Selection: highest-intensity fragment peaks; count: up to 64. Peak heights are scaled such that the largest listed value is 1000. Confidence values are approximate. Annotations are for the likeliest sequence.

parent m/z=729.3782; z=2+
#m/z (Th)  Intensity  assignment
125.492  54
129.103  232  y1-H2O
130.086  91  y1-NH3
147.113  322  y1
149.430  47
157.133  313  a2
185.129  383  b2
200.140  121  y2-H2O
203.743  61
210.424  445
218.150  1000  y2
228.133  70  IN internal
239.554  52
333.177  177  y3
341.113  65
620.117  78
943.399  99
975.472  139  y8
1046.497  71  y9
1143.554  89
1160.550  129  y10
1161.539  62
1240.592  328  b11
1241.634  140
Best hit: ALINAGHRYEN[Deamidated]AK [confident]
Elemental formula: C63H100N20O20
Calculated monoisotopic mass: 1456.7423 Da
Bonds covered: 7 of 12
Source protein: Dihydrolipoyl dehydrogenase (pdhD, P21880)
Residues: 57-69
Residues whose order the peaks leave open: A1-L2, G6-E10

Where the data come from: Sample species: Bacillus subtilis subsp. subtilis str. 168. Experimental condition: strain: 168. The peptides result from digestion with trypsin. Analysis was carried out on Q Exactive.